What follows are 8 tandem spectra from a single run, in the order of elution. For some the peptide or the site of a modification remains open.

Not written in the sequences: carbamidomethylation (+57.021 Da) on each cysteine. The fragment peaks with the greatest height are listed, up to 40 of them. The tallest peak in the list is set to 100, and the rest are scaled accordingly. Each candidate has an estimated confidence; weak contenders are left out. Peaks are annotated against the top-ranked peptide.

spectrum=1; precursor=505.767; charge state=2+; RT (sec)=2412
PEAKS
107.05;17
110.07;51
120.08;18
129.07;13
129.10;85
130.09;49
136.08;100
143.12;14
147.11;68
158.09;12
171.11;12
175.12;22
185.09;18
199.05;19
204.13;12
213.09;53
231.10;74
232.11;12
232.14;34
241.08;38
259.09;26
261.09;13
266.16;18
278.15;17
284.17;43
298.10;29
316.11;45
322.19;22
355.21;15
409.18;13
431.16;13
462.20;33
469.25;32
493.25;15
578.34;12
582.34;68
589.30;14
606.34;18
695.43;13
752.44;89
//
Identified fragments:
147.11,y1 +K
284.17,y2 +H
355.21,y3 +A
469.25,y4 +N
582.34,y5 +I
695.43,y6 +I
752.44,y7 +G
259.09,b2 +(ac)-SE
316.11,b3 +G
129.10,y1-H2O
130.09,y1-NH3
266.16,y2-H2O
241.08,b2-H2O
298.10,b3-H2O
231.10,a2
143.12,internal-GI-CO
171.11,internal-GI
110.07,H immonium
Best candidate: (ac)-SEGIINAHK
Match probability: 0.90
Modified residues: acetylation on the N-terminus; Molecular formula: C43H71N13O15; Matched intensity: 61%; Backbone bonds with an ion: 7 of 8; Protein match: Ubiquitin carboxyl-terminal hydrolase (101746072, E5EVW1); Residues: 140-148; Measured neutral mass: 1009.519 Da

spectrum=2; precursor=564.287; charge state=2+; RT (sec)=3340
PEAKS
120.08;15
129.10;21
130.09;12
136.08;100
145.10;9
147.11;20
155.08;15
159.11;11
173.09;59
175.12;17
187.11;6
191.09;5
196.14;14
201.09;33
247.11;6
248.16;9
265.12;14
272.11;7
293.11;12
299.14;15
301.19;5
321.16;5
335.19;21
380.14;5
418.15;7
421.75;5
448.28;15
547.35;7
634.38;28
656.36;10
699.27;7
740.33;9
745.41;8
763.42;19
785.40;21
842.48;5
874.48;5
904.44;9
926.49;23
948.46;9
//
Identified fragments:
147.11,y1 +K
248.16,y2 +T
335.19,y3 +S
448.28,y4 +L
547.35,y5 +V
634.38,y6 +S
763.42,y7 +E
926.49,y8 +Y
201.09,b2 +AE
129.10,y1-H2O
130.09,y1-NH3
745.41,y7-H2O
173.09,a2
159.11,internal-SV-CO
187.11,internal-SV
265.12,internal-EY-CO
293.11,internal-EY
380.14,internal-YES
136.08,Y immonium
Best candidate: AEYESVLSTK selected as M+1
Match probability: 0.99
Modified residues: none; Molecular formula: C49H79N11O19; Matched intensity: 68%; Backbone bonds with an ion: 8 of 9; Protein match: Akirin protein (100862827, H6WS69); Residues: 141-150; Measured neutral mass: 1126.559 Da (M+1 peak)

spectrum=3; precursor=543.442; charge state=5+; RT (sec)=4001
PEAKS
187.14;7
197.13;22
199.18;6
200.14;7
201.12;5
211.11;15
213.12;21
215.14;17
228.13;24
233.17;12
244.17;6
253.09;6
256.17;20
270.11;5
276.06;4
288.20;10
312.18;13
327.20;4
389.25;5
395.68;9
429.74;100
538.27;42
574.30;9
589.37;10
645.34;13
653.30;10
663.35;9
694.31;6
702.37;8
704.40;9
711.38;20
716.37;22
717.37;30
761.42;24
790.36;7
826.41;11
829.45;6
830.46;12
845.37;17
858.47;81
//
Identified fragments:
312.18,y2 +HR
538.27,y4 +PE
653.30,y5 +D
790.36,y6 +H
395.68,y6 2+
215.14,a2
Best candidate: ELYGSIHNN(deam)GHSFTAYMHDPEHR
Match probability: 0.50
Next best: ELYGSIHN(deam)NGHSFTAYMHDPEHR - 0.10
Measured neutral mass: 2712.174 Da

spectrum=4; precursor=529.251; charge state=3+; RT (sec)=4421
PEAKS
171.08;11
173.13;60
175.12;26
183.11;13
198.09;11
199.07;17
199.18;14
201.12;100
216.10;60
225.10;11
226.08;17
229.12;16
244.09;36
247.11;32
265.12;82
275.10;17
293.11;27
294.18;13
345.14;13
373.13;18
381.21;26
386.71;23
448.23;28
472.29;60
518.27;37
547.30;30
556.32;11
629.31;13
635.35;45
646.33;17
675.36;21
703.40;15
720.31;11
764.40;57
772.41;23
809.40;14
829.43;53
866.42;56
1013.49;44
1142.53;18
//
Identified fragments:
294.18,y2 +FK
381.21,y3 +S
518.27,y4 +H
646.33,y5 +Q
809.40,y6 +Y
866.42,y7 +G
1013.49,y8 +F
1142.53,y9 +E
201.12,b2 +VT
629.31,y5-NH3
183.11,b2-H2O
173.13,a2
345.14,internal-TNE
373.13,internal-NEE
Best candidate: VTNEEFGYQHSFK
Match probability: 0.90
Modified residues: none; Molecular formula: C72H100N18O23; Matched intensity: 37%; Backbone bonds with an ion: 9 of 12; Measured neutral mass: 1584.731 Da

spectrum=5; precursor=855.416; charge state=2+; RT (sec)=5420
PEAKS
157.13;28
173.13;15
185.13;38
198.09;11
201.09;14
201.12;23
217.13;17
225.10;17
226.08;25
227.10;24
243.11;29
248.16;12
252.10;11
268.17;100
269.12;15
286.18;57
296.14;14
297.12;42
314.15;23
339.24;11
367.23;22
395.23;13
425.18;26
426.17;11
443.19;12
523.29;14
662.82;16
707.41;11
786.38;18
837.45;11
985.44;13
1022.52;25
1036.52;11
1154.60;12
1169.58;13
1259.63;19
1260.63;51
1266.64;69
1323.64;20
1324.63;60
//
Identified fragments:
248.16,y2 +TK
395.23,y3 +F
523.29,y4 +Q
707.41,y6 +AL
1022.52,y9 +GEE
1169.58,y10 +F
1266.64,y11 +P
243.11,b2 +QN
314.15,b3 +A
443.19,b4 +E
225.10,b2-H2O
226.08,b2-NH3
296.14,b3-H2O
297.12,b3-NH3
425.18,b4-H2O
426.17,b4-NH3
Best candidate: QNAEPFGEEALQFTK selected as M+1
Match probability: 0.99
Modified residues: none; Molecular formula: C76H113N19O26; Matched intensity: 37%; Backbone bonds with an ion: 9 of 14; Protein match: Staphylococcal nuclease domain-containing protein 1 (Tudor-SN, D9N4J4); Residues: 551-565; Measured neutral mass: 1708.817 Da (M+1 peak)

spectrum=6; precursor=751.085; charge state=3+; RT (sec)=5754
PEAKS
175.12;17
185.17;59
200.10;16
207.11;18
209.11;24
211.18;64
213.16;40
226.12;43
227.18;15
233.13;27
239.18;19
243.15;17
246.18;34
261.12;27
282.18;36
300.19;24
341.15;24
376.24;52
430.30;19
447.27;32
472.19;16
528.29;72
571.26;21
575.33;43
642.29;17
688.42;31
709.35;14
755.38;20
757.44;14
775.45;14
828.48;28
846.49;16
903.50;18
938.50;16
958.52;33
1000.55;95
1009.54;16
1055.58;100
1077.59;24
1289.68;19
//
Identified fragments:
246.18,y2 +VK
430.30,y4 +AL
903.50,y8
1000.55,y9 +P
938.50,y17 2+
239.18,b2 +(+26)-VL
376.24,b3 +H
447.27,b4 +A
575.33,b5 +Q
688.42,b6 +I
775.45,b7 +S
846.49,b8 +A
1009.54,b9 +Y
757.44,b7-H2O
828.48,b8-H2O
211.18,a2
185.17,internal-LV-CO
200.10,internal-AQ
213.16,internal-LV
243.15,internal-NK
341.15,internal-PNE
472.19,internal-PNEM
571.26,internal-PNEMV
642.29,internal-PNEMVA
Best candidate: (+26)-VLHAQISAYNKPNEMVALVK
Match probability: 0.90
Modified residues: an acetaldehyde adduct on the N-terminus; Matched intensity: 58%; Backbone bonds with an ion: 12 of 19; Measured neutral mass: 2250.233 Da

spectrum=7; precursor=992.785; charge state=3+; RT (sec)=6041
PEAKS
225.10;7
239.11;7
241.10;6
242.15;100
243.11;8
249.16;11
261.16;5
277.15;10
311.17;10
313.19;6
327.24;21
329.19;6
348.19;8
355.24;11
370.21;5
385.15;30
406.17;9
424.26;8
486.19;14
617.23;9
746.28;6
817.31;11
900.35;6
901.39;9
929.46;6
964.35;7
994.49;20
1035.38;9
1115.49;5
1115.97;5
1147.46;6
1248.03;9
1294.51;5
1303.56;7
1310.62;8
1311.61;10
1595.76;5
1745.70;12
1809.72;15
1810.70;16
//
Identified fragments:
385.15,y3 +HND
486.19,y4 +T
617.23,y5 +M
746.28,y6 +E
817.31,y7 +A
964.35,y8 +M(ox)
1035.38,y9 +A
1294.51,y11 +MQ
1809.72,y16
1147.46,y20 2+
242.15,b3 +VAA
355.24,b4 +I
900.35,y8-CH4SO
1745.70,y16-CH4SO
327.24,a4
225.10,internal-SH
239.11,internal-TH
313.19,internal-AIQ
348.19,internal-SIF
Best candidate: VAAIQSIFISHPTGEMMQAM(ox)AEMTHND
Match probability: 0.85
Modified residues: oxidation on M20; Molecular formula: C125H198N34O42S4; Matched intensity: 61%; Backbone bonds with an ion: 12 of 26; Measured neutral mass: 2975.333 Da

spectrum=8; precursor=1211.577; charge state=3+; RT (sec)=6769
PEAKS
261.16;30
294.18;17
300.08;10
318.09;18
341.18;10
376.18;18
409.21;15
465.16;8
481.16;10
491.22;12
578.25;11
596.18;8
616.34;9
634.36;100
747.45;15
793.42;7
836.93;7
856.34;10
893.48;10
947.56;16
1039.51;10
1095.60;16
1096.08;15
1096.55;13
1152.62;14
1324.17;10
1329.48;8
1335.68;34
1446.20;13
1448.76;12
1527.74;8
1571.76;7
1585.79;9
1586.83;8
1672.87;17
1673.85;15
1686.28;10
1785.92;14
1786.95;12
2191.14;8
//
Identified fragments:
294.18,y2 +FK
409.21,y3 +D
634.36,y5 +PK
747.45,y6 +L
947.56,y8 +SL
1335.68,y12
1448.76,y13 +I
793.42,y14 2+ +H
1672.87,y15 +S
836.93,y15 2+
1785.92,y16 +I
893.48,y16 2+
1324.17,y24 2+
1446.20,y26 2+ +DE
1527.74,y27 2+ +Y
1686.28,y30 2+ +DDS
261.16,b2 +FI
376.18,b3 +D
491.22,b4 +D
578.25,b5 +S
856.34,b7 +YD
1329.48,b11
616.34,y5-H2O
300.08,internal-DDS-H2O
318.09,internal-DDS
341.18,internal-PKD
481.16,internal-DDSY
Best candidate: FIDDSYDEDNDIGTFVISHIGSEDSLLPKDFK selected as M+1
Match probability: 0.99
Modified residues: none; Molecular formula: C162H239N37O58; Matched intensity: 76%; Backbone bonds with an ion: 18 of 31; Measured neutral mass: 3631.709 Da (M+1 peak)

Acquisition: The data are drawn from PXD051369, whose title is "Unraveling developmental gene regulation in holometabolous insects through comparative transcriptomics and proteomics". The sample was sourced from Bombyx mori. Digestion of the proteins employed trypsin. Peptides were fragmented with HCD and the spectra were recorded on Orbitrap Exploris 480.